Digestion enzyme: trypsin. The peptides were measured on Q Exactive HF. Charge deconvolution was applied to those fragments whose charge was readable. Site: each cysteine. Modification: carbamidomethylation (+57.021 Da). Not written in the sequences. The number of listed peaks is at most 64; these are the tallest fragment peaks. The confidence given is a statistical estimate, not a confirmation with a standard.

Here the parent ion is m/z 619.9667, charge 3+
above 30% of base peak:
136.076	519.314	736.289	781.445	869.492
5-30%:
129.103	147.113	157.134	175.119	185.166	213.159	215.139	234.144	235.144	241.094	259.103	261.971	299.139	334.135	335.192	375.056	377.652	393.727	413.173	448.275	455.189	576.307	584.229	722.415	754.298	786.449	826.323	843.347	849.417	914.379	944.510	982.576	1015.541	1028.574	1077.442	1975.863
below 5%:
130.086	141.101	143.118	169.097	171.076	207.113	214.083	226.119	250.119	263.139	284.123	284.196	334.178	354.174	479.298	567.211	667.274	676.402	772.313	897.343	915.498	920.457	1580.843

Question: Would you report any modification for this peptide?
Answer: No, there is none to report.

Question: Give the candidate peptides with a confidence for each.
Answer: PADGNETSAAYYVALTSK
Match confidence: 0.99

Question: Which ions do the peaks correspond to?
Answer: 129.10 y1-H2O, 130.09 y1-NH3, 136.08 imm Y, 141.10 a2, 147.11 y1, 169.10 b2, 215.14 int(LT), 234.14 y2, 235.14 int(YV-CO), 263.14 int(YV), 284.12 b3, 284.20 int(VAL), 334.18 int(YVA), 335.19 y3, 448.28 y4, 455.19 b5, 519.31 y5, 567.21 b6-NH3, 584.23 b6, 667.27 b7-H2O, 754.30 b8-H2O, 772.31 b8, 781.45 y7, 826.32 b9-NH3, 843.35 b9, 914.38 b10, 944.51 y8, 1015.54 y9, 1077.44 b11

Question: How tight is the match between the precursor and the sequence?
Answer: Theory gives m/z 619.9670; the error is then -0.5 ppm.